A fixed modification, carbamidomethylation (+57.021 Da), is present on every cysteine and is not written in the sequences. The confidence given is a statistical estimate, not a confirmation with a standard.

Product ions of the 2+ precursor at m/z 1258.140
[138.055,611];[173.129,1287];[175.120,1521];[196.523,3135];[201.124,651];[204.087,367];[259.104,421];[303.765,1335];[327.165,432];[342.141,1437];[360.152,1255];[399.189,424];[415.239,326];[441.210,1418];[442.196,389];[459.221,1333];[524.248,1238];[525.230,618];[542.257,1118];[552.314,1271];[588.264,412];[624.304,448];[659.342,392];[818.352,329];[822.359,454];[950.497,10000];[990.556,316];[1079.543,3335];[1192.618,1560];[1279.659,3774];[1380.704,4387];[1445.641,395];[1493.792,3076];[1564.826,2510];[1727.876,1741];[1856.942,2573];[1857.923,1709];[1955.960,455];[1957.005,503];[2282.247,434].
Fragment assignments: 175.120 [y1] | 552.314 [y4] | 950.497 [y8] | 1079.543 [y9] | 1192.618 [y10] | 1279.659 [y11] | 1380.704 [y12] | 1493.792 [y13] | 1564.826 [y14] | 1727.876 [y15] | 1856.942 [y16] | 201.124 [b2] | 459.221 [b5] | 659.342 [b7] | 327.165 [b4-H2O] | 441.210 [b5-H2O] | 442.196 [b5-NH3] | 542.257 [b6-H2O] | 173.129 [a2] | 259.104 [int SGN] | 360.152 [int SGNT] | 399.189 [int EPAT]
Peptide: TVSGNTVEYALTSLEPATEYTLR, 0.99
PTMs: none
Matched intensity: 76%
Backbone bonds with an ion: 13 of 22
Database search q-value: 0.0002
Precursor neutral mass: 2514.265 Da
Order taken from the database: T1-V2, S3-N5, T6-V7, P16-E19, Y20-L22

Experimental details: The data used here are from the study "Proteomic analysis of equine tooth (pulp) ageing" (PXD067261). Sampled organism(s): Equus caballus. Label-free proteomics of horse cheek tooth dental pulp to characterise protein changes with ageing and dental disease. Teeth came from mature adult, old healthy and diseased (apical infection) horses, with old healthy teeth as age-matched controls for disease. Experimental condition: material: dental pulp of cheek tooth; extract: guanidine hydrochloride extract. Protease used: trypsin. Spectra were acquired on Q Exactive HF.